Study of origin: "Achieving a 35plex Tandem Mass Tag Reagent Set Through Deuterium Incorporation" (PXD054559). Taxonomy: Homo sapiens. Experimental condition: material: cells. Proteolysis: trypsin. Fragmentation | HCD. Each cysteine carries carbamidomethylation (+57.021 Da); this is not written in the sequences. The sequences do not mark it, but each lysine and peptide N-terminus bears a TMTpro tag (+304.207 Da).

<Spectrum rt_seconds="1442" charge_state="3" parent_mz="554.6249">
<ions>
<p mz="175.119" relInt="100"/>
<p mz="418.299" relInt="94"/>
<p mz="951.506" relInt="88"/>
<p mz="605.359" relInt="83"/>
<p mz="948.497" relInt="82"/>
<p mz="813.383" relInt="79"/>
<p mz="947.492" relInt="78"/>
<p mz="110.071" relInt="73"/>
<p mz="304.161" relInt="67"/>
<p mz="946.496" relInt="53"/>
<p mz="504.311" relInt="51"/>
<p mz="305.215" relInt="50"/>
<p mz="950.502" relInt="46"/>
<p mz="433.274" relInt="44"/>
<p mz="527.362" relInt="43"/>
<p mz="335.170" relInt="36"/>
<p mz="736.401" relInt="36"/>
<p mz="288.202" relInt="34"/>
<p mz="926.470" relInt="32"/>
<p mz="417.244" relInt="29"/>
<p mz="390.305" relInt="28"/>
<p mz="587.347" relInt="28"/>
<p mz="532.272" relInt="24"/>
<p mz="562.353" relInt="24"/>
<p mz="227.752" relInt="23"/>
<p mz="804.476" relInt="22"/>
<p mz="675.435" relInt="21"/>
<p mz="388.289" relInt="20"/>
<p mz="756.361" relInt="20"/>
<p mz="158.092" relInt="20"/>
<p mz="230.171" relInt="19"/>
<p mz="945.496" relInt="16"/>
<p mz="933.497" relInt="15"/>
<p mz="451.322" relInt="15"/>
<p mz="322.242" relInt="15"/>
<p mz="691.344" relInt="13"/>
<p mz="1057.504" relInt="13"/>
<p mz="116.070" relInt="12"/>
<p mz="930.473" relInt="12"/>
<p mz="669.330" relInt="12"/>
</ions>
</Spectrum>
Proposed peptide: QATMLGSHDELR (very strong)
Elemental formula: C63[13C]7H117N19[15N]2O23S
Theoretical neutral mass: 1660.8527 Da
Share of listed intensity explained: 49%
Protein's organism: Homo sapiens
Measured neutral mass: 1660.853 Da
Annotated peaks:
  110.071 H immonium
  158.092 y1-NH3
  175.119 y1
  288.202 y2
  305.215 cleaved tag
  335.170 y5^2
  417.244 y3
  433.274 b1
  504.311 b2
  532.272 y4
  587.347 b3-H2O
  605.359 b3
  669.330 y5
  736.401 b4
  756.361 y6
  813.383 y7
  926.470 y8
  1057.504 y9